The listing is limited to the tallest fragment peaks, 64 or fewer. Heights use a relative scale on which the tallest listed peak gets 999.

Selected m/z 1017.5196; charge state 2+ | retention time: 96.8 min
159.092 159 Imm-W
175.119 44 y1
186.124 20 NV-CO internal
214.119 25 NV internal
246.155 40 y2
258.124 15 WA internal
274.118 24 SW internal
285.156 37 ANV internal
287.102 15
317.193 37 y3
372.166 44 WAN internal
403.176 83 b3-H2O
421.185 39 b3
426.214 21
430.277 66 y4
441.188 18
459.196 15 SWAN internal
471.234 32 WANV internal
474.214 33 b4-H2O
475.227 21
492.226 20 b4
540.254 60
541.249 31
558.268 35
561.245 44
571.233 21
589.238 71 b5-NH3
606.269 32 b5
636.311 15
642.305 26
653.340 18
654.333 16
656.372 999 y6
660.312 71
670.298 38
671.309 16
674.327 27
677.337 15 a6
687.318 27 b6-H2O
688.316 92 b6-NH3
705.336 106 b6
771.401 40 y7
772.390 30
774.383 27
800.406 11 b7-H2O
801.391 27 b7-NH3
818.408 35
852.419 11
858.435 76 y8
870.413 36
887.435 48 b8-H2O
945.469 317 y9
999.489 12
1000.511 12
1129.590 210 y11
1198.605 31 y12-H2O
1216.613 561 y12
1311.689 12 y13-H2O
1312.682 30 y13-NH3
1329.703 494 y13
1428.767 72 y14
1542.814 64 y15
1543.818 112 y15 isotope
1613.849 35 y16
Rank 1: FSWANVLSIASSDPELAAR [secure]
PTMs: none
Formula: C91H140N24O29
Explained intensity: 87%
Protein match: FAD dependent oxidoreductase domain-containing protein (SMACR_03406, A0A8S8ZWL2)
Protein's organism: Sordaria macrospora
Stretches of unproven order: F1-W3, I9-A10, P14-E15

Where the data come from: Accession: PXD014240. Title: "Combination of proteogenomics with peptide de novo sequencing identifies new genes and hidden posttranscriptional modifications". Derived from Sordaria macrospora. Sample conditions: strain: R19027 (wild type); genotype: wild type; genome: PRJNA391581; material: mycelium; time: 7 days; medium: BMM liquid medium; method: trypsin digestion, pH 8. Enzymatic digestion was performed using trypsin.